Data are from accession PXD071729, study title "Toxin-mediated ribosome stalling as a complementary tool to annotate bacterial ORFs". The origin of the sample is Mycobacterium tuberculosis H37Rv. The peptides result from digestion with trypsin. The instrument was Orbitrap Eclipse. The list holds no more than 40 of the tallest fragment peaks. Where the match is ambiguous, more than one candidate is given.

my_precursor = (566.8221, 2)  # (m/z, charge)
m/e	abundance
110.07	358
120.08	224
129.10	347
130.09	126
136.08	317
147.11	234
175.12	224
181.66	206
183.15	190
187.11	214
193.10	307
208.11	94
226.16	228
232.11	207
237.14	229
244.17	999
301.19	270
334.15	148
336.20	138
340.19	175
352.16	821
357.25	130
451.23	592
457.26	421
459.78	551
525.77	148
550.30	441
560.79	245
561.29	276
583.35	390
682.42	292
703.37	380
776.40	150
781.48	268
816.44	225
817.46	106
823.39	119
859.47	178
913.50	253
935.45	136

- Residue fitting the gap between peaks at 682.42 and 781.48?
  Observed 99.06, residue mass 99.07, matched to valine (V).

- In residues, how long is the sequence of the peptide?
  10 amino acid residues.

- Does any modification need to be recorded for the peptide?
  No, none to report.

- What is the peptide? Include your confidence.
  DVHVVPELPK
Probability: 99%
Other possibilities: none

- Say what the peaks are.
  110.07,H immonium
129.10,y1-H2O
130.09,y1-NH3
147.11,y1
187.11,a2
226.16,y2-H2O
237.14,int(VH)
244.17,y2
334.15,b3-H2O
336.20,int(VHV)
340.19,int(PEL)
352.16,b3
357.25,y3
451.23,b4
459.78,y8++
550.30,b5
583.35,y5
682.42,y6
776.40,b7
781.48,y7

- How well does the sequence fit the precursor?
  Error +0.7 ppm vs. calculated m/z 566.8217.

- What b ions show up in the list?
  b3, b4, b5 and b7.

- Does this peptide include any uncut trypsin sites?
  Zero.